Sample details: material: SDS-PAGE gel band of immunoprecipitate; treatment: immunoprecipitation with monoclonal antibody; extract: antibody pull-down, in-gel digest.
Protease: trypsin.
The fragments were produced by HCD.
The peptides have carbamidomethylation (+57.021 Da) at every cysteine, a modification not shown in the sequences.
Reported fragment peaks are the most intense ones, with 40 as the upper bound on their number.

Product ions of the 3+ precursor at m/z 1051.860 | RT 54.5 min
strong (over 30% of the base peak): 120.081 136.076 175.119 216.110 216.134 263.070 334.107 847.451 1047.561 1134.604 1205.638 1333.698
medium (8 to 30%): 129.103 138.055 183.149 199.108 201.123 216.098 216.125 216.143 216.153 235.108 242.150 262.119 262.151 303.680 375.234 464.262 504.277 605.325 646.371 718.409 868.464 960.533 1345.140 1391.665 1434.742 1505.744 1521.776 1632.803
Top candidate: VNIHSIGFSFSSDLQSTQASSLELTEISR, probability 99%
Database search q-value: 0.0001 | Species: Homo sapiens | Order not shown by the fragments: V1-H4, S5-F8, S9-D13, L14-Q15
Explained peaks: 120.08 (F immonium), 175.12 (y1+), 201.12 (internal SI), 216.10 (internal QS), 235.11 (internal FS), 242.15 (internal LQ), 262.15 (y2+), 375.23 (y3+), 464.26 (b4+), 504.28 (y4+), 605.33 (y5+), 646.37 (b6-H2O+), 718.41 (y6+), 847.45 (y7+), 868.46 (b8+), 960.53 (y8+), 1047.56 (y9+), 1134.60 (y10+), 1205.64 (y11+), 1333.70 (y12+), 1391.67 (b13+), 1434.74 (y13+), 1521.78 (y14+), 1632.80 (b15+)